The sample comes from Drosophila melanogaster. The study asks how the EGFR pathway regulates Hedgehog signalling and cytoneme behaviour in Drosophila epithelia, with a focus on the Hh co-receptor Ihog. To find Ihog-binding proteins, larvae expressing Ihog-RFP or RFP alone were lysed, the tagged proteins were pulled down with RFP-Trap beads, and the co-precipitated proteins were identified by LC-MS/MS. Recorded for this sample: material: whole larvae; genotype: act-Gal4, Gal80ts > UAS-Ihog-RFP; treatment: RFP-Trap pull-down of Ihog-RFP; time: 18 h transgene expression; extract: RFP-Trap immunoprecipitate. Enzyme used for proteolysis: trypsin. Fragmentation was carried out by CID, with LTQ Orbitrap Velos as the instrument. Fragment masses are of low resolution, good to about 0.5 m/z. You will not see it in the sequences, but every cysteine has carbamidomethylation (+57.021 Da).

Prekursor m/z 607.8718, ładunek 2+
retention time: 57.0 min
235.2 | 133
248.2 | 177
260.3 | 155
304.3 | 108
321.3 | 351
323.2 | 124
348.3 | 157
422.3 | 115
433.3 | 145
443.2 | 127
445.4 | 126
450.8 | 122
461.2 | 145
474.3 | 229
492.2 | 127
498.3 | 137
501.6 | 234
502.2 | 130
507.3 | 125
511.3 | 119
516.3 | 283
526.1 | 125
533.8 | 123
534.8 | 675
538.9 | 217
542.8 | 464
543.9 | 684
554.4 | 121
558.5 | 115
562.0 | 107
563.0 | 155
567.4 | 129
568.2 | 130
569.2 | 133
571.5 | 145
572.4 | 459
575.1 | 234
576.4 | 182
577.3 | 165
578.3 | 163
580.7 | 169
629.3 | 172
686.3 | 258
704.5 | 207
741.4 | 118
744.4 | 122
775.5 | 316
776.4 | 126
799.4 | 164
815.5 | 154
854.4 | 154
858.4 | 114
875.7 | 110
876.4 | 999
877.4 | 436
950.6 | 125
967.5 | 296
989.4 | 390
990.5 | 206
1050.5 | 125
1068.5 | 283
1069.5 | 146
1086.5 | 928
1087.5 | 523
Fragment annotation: y_2 (248.2), y_4 (474.3), b_5 (511.3), b_10++ or y_10-H2O++ (534.8), y_10++ (543.9), y_6 (704.5), b_7 (741.4), y_7 (775.5), y_7 13C (776.4), b_8 (854.4), y_8-H2O (858.4), y_8 (876.4), y_8 13C (877.4), b_9 (967.5), y_9 (989.4), y_9 13C (990.5), b_10-H2O (1050.5), b_10 (1068.5), y_10 (1086.5), y_10 13C (1087.5)
First choice: KPLTATELLTK [0.99]
Elemental formula: C55H99N13O17; Calculated mass: 1213.7282 Da; Intensity explained: 49%; Protein match: General transcription factor IIF subunit 1 (TfIIFalpha, Q05913); Position in protein: 527-537; Organism: Drosophila melanogaster; Stretches of unproven order: T6-E7